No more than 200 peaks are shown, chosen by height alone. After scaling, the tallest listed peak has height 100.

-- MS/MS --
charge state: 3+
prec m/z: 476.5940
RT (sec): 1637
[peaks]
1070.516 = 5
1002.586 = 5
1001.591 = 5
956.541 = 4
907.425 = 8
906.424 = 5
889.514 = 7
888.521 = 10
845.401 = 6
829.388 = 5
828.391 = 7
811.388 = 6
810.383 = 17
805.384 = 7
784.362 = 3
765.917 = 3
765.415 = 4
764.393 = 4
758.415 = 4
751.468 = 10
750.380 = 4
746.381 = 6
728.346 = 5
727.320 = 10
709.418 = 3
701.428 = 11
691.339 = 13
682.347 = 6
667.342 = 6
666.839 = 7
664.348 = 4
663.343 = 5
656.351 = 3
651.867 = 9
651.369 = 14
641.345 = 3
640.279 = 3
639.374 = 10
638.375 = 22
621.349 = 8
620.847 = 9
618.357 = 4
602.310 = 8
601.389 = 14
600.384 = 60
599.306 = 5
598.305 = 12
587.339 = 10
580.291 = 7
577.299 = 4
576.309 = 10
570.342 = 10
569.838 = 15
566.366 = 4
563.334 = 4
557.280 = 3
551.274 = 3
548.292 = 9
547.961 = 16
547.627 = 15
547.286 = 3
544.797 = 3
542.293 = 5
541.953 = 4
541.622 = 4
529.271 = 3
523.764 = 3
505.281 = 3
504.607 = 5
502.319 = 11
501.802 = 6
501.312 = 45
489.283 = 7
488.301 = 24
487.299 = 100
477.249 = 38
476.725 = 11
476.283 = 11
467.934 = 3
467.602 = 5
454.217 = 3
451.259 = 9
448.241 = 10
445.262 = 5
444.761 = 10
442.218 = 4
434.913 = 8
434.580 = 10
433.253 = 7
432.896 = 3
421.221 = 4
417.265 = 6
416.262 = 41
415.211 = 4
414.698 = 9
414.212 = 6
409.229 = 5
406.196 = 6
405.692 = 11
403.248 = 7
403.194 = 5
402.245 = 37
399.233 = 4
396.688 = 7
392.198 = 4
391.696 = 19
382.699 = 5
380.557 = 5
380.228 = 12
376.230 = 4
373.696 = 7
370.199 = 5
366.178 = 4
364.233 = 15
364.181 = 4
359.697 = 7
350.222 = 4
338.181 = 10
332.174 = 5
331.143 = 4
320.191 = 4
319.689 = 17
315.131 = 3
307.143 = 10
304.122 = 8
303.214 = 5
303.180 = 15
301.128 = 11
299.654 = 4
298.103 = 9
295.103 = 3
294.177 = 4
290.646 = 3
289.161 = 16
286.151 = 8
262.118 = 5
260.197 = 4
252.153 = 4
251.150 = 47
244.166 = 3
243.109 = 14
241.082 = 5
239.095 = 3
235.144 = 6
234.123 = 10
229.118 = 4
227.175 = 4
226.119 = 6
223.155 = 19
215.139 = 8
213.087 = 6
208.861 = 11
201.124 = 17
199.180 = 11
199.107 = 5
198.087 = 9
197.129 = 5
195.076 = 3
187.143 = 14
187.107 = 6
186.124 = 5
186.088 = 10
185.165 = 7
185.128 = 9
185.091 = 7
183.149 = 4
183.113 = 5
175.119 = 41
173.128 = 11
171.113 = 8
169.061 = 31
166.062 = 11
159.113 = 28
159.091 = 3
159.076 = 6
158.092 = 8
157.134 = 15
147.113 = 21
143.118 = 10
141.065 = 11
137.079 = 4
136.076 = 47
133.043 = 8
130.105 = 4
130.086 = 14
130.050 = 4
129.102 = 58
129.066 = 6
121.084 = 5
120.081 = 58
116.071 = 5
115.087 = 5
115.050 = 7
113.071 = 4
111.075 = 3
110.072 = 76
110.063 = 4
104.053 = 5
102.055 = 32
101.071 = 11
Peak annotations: 175.12 (y1 +R); 303.18 (y2 +Q); 416.26 (y3 +L); 487.30 (y4 +A); 600.38 (y5 +L); 701.43 (y6 +T); 251.15 (b2 +LH); 364.23 (b3 +L); 451.26 (b4 +S); 598.31 (b5 +M[+15.9949]); 299.65 (b5^2); 364.18 (b6^2 +E); 828.39 (b7 +T); 414.70 (b7^2); 158.09 (y1-NH3); 286.15 (y2-NH3); 399.23 (y3-NH3); 523.76 (y9-H2O^2); 433.25 (b4-H2O); 580.29 (b5-H2O); 290.65 (b5-H2O^2); 663.34 (b6-CH4SO); 764.39 (b7-CH4SO); 810.38 (b7-H2O); 405.69 (b7-H2O^2); 223.16 (a2); 338.18 (internal HLS); 101.07 (immonium Q); 102.06 (immonium E); 104.05 (immonium M); 110.07 (immonium H); 111.08 (immonium H M+1); 252.15 (b2 M+1); 406.20 (b7-H2O^2 M+1); 417.27 (y3 M+1); 488.30 (y4 M+1); 599.31 (b5 M+1); 601.39 (y5 M+1); 664.35 (b6-CH4SO M+1); 811.39 (b7-H2O M+1); 829.39 (b7 M+1)
Ranked matches: {"LHLSM[+15.9949]ETLALQR": "confident, 99%"}
Formula: C61H106N18O19S; Precursor mass error: -0.0 ppm; Backbone bonds with an ion: 10 of 11; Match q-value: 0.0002
Probable co-eluting peptide: EGGQEVYHLHIHVLGGR, charge 4, m/z 476.00; its peaks: 289.16 (y3); 402.25 (y4); 501.31 (y5); 638.38 (y6); 888.52 (y8)

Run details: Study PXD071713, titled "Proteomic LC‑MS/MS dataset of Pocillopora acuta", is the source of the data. Derived from Pocillopora acuta. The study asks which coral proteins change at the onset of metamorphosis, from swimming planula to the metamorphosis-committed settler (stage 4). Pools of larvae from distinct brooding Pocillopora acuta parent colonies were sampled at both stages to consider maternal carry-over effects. The sample: material: whole larvae (pool of 10); time: stage 4 settler. The protease used was trypsin. MS/MS on Q Exactive HF, fragmentation by HCD.